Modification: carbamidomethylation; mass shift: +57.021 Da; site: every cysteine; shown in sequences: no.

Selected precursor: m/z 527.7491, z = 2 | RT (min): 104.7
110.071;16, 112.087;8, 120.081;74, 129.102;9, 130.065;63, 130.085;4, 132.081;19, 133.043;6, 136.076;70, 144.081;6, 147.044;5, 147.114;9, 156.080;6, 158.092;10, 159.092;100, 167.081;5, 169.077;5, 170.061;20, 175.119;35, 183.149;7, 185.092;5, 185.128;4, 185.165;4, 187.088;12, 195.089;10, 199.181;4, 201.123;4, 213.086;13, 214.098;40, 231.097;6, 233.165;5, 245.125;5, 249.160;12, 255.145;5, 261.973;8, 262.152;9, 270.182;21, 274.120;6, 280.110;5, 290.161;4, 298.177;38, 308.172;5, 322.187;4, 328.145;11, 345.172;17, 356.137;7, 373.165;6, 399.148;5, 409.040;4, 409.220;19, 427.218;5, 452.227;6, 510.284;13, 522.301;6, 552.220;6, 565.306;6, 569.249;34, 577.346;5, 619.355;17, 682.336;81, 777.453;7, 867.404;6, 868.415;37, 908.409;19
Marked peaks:
175.119,y1+ +R
262.152,y2+ +S
409.220,y3+ +F
569.249,y4+ +C
682.336,y5+ +L
868.415,y6+ +W
373.165,b2+ +WW
158.092,y1-NH3+
245.125,y2-NH3+
552.220,y4-NH3+
345.172,a2+
112.087,immonium R-NH3
120.081,immonium F
133.043,immonium C(cam)
159.092,immonium W
Best hit: WWLCFSR (firm)
Mods: only the fixed ones
Formula: C51H67N13O10S
Share of listed intensity explained: 44%
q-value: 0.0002
Protein: Actin-related protein 2/3 complex subunit 3 (751839, Q0G9Y6)
Order not fixed by the main ion series: none

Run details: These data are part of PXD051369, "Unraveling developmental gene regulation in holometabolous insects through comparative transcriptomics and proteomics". The biological source of the sample is Bombyx mori. Sample details: material: whole animal; time: egg, freshly laid (white); stage: egg. Digestion protease: trypsin. Tandem mass spectra were obtained on Orbitrap Exploris 480 by means of HCD fragmentation.